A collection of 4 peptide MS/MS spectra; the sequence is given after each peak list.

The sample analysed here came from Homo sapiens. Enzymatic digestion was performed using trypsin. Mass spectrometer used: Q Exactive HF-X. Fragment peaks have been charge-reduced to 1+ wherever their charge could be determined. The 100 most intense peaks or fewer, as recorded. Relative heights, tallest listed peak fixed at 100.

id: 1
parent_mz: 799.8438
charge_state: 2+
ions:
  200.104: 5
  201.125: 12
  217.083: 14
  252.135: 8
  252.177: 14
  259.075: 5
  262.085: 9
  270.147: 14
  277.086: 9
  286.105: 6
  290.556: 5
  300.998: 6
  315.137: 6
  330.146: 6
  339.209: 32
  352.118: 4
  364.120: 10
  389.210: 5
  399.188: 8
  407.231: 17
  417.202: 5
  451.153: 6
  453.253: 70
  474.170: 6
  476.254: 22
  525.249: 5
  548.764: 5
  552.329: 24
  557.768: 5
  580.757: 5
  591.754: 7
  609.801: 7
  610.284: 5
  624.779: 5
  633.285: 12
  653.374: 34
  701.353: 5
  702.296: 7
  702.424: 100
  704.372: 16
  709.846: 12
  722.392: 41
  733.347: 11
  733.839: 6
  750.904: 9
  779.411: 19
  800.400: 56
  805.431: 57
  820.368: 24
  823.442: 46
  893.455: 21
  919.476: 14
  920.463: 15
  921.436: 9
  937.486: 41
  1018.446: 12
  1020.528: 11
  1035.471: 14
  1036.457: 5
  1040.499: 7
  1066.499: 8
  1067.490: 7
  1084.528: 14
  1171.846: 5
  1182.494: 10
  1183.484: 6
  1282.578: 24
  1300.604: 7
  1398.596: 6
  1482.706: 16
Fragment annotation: 252.177 y2 +AR[+6.0201]; 339.209 y3 +S; 453.253 y4 +N; 552.329 y5 +V; 653.374 y6 +T; 820.368 y7 +S[+79.9663]; 921.436 y8 +T; 1035.471 y9 +N; 1182.494 y10 +M[+15.9949]; 591.754 y10 2+; 1398.596 y12 +SE; 201.125 b2 +LS; 417.202 b4 +SE; 722.392 y7-H3PO4; 823.442 y8-H3PO4; 937.486 y9-H3PO4; 1018.446 y9-NH3; 1084.528 y10-H3PO4; 1300.604 y12-H3PO4; 270.147 b3-H2O; 399.188 b4-H2O; 217.083 internal SE; 259.075 internal EM[+15.9949]-H2O; 262.085 internal M[+15.9949]N; 277.086 internal EM[+15.9949]; 364.120 internal SEM[+15.9949]; 451.153 internal SSEM[+15.9949]
Best candidate: LSSEM[+15.9949]NTS[+79.9663]TVNSAR[+6.0201] (very likely); or LSSEM[+15.9949]NTST[+79.9663]VNSAR[+6.0201] (long shot)
Mass error: -1.2 ppm
Share of listed intensity explained: 46%
Protein's organism: Homo sapiens
Precursor neutral mass: 1597.673 Da

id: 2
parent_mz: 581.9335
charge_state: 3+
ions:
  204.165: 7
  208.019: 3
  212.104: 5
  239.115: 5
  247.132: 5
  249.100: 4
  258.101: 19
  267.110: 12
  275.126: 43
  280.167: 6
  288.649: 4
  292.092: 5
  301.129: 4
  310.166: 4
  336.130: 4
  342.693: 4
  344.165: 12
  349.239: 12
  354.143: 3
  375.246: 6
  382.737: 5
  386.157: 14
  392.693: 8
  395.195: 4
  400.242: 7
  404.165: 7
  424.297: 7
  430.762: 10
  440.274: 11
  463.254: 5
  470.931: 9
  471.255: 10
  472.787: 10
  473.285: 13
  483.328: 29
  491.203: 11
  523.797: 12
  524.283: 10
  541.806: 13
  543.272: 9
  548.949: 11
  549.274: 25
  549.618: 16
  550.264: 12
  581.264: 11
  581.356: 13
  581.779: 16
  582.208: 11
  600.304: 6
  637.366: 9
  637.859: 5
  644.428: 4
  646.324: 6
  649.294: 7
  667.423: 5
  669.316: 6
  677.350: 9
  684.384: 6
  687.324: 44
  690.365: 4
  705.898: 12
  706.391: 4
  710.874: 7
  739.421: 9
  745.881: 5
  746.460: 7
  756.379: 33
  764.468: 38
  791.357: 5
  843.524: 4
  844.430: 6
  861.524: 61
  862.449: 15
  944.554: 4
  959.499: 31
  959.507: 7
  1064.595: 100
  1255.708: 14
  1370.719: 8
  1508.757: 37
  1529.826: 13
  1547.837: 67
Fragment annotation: 349.239 y3 +PTK[+4.0251]; 862.449 y7; 959.499 y8 +P; 275.126 b2 +HH; 404.165 b3 +E; 491.203 b4 +S; 667.423 y6-H3PO4; 764.468 y7-H3PO4; 844.430 y7-H2O; 382.737 y7-H3PO4 2+; 861.524 y8-H3PO4; 471.255 y8-H2O 2+; 1508.757 y13-H3PO4; 386.157 b3-H2O; 687.324 b6-H3PO4; 344.165 b6-H3PO4 2+; 392.693 b7-H3PO4 2+; 649.294 b11-H3PO4 2+; 247.132 a2; 549.274 p-H3PO4 3+; 336.130 internal HES-H2O; 354.143 internal HES
Best candidate: HHESIT[+79.9663]PPSR[+6.0201]S[+79.9663]PTK[+4.0251] (very likely); or HHESIT[+79.9663]PPS[+79.9663]R[+6.0201]SPTK[+4.0251] (long shot)
Mass error: -0.0 ppm
Share of listed intensity explained: 37%
Protein's organism: Homo sapiens
Precursor neutral mass: 1742.779 Da

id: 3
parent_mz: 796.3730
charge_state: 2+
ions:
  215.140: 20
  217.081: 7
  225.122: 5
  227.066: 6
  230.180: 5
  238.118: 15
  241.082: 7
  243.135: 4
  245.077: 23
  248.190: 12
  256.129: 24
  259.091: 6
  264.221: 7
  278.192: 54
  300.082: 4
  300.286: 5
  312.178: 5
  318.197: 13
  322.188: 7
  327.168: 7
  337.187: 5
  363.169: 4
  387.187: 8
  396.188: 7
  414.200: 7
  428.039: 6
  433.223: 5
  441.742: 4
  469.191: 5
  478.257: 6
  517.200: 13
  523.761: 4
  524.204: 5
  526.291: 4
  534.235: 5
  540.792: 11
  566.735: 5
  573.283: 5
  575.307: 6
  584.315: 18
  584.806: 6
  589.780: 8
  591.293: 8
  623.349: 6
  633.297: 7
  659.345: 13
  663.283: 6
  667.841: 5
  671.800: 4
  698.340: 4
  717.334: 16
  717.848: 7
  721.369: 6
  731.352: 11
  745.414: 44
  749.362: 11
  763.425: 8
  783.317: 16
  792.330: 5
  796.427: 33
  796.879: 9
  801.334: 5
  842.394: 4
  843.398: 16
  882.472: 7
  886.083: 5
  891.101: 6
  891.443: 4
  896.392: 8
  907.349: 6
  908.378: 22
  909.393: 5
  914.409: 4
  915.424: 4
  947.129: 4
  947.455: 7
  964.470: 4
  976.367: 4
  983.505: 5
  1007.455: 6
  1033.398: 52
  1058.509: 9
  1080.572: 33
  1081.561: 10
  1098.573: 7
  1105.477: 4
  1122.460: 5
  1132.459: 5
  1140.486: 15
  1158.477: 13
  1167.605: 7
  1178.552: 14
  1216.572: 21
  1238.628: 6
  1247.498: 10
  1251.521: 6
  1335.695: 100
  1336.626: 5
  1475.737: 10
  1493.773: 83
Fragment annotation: 278.192 y2 +PR[+6.0201]; 843.398 y7; 1178.552 y10 +PTH; 589.780 y10 2+; 633.297 y11 2+ +S; 1336.626 y12 +A; 717.334 y13 2+ +P; 256.129 b3 +SAP; 327.168 b4 +A; 414.200 b5 +S; 749.362 b8 +PTH; 478.257 y4-H3PO4; 745.414 y7-H3PO4; 882.472 y8-H3PO4; 441.742 y8-H3PO4 2+; 1080.572 y10-H3PO4; 540.792 y10-H3PO4 2+; 1167.605 y11-H3PO4; 1335.695 y13-H3PO4; 238.118 b3-H2O; 396.188 b5-H2O; 731.352 b8-H2O; 1216.572 b13-H3PO4; 721.369 a8; 433.223 internal PTHP; 591.293 internal PASPTH
Best candidate: SAPASPTHPGLMS[+79.9663]PR[+6.0201] (near certain)
Mass error: -0.4 ppm
Share of listed intensity explained: 39%
Protein's organism: Homo sapiens
Precursor neutral mass: 1590.731 Da

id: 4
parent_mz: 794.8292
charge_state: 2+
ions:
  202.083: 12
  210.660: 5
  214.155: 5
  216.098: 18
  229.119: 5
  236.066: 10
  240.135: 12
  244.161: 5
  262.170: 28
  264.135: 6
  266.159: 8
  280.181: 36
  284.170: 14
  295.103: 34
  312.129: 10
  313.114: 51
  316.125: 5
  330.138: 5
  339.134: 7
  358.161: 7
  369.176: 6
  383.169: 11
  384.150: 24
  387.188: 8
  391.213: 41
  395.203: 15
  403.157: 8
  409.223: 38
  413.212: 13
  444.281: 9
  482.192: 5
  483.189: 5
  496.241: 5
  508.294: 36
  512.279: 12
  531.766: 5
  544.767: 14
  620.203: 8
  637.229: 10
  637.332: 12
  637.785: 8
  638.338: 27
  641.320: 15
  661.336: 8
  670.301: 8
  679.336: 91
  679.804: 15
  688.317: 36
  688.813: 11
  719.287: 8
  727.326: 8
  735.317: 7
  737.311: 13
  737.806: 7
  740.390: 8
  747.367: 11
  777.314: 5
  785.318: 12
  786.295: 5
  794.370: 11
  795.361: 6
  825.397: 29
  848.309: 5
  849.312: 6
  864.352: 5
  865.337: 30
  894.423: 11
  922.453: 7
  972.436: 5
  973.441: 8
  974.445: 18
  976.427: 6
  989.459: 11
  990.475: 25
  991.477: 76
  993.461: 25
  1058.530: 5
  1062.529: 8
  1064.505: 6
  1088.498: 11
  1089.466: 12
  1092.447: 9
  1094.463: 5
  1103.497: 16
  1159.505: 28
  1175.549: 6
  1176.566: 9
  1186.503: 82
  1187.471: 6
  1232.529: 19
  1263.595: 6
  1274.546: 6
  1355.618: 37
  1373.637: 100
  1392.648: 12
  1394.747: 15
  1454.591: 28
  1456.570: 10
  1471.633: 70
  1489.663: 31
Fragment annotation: 641.320 y5; 825.397 y7 +PS; 1186.503 y10 +PPS[+79.9663]; 202.083 b2 +NS; 316.125 b3 +N; 403.157 b4 +S; 894.423 y8-H3PO4; 991.477 y9-H3PO4; 496.241 y9-H3PO4 2+; 544.767 y10-H3PO4 2+; 1175.549 y11-H3PO4; 483.189 b5-NH3
Best candidate: NSNSPPS[+79.9663]PSSMNQR[+6.0201] (near certain)
Mass error: -0.4 ppm
Share of listed intensity explained: 16%
Protein's organism: Homo sapiens
Precursor neutral mass: 1587.644 Da